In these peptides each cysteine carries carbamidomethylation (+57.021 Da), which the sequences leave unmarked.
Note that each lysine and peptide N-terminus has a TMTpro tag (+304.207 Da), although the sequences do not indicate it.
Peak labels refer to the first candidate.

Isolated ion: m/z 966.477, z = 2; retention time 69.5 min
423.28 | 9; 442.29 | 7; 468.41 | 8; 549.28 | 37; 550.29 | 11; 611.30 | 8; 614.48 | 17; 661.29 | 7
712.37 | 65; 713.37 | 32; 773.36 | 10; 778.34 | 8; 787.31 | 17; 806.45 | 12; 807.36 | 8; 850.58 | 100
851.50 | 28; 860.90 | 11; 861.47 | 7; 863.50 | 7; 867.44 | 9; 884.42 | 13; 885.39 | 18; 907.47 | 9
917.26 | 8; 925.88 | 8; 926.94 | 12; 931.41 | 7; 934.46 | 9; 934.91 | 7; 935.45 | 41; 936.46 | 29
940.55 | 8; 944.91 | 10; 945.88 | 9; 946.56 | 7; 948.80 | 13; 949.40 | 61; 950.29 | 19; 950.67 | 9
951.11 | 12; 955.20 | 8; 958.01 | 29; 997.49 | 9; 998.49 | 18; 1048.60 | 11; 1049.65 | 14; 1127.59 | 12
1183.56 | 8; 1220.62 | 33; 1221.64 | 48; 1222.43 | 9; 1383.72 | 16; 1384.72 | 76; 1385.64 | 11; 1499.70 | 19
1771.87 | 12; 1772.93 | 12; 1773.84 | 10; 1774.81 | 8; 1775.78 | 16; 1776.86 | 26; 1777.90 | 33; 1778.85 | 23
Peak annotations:
* 611.30 = y5
* 712.37 = y6
* 884.42 = y8
* 997.49 = y9
* 1383.72 = y13
* 549.28 = b2
* 806.45 = b5
* 935.45 = b6
* 1048.60 = b7
* 1220.62 = b9
* 867.44 = y8-NH3
* 1221.64 = y11-H2O
* 778.34 = a5
* 907.47 = a6
* 550.29 = b2 isotope
* 713.37 = y6 isotope
* 807.36 = b5 isotope
* 936.46 = b6 isotope
Candidate: EDGSLEIGDTTTFSR, fairly confident
Modified residues: only the fixed ones
Formula: C75[13C]7H131N19[15N]2O32
Calculated monoisotopic mass: 1930.9445 Da
Bond coverage: 6 of 14
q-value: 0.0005
Protein match: Ubiquitin-like modifier-activating enzyme 7 (UBA7, P41226)
Protein positions: 232-246
Neutral mass: 1930.939 Da
Order taken from the database: E1-D2, G3-L5, G8-D9, T11-R15

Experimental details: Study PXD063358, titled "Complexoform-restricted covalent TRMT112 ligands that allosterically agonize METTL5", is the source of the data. Sample: Homo sapiens. Conditions of this sample: strain: Ramos; material: cells; extract: streptavidin enrichment of probe-labelled proteins (protein-directed ABPP); method: TMT multiplex, MS3, Orbitrap; multiplexed conditions: DMSO or competitors FWG-1A, FWG-1B, FWG-2A, FWG-2B (50 µM, 3 h) followed by alkyne probes FWG-3A, FWG-3B, FWG-4A, FWG-4B (10 µM, 1 h); fraction: 03. Digest: trypsin. Fragmentation was carried out by CID. Fragment tolerance: 0.5 m/z.